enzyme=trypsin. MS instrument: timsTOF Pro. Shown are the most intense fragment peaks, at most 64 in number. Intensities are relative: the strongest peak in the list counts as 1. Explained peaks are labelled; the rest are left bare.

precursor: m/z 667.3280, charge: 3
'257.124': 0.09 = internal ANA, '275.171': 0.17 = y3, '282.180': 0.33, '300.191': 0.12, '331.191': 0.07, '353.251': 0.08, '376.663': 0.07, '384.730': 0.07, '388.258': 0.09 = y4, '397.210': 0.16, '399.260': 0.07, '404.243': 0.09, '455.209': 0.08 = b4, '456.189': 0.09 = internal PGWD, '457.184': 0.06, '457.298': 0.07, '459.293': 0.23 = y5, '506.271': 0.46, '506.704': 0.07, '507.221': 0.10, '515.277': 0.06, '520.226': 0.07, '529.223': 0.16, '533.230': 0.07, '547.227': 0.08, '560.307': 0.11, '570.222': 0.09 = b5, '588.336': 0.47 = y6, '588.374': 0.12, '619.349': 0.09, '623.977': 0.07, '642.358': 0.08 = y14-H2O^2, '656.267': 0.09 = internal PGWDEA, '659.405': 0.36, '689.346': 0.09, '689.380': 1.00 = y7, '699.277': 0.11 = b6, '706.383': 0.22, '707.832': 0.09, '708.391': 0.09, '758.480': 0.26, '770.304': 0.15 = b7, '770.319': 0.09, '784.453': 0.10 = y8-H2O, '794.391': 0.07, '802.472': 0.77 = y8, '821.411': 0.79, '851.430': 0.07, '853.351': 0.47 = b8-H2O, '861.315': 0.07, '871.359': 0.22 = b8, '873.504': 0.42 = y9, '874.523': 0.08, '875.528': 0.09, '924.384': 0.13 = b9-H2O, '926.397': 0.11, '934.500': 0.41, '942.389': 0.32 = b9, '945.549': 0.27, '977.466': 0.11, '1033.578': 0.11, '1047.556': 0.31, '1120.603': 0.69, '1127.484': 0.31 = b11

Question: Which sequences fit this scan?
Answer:
- NPGWDEATANAALTEALGAK, 0.99
Looks chimeric with: LVSVLDSIPYAR, charge 2, m/z 666.88; its peaks: b3 300.191, b4 399.260, y4 506.271, y7 821.411, y8 934.500, y10 1120.603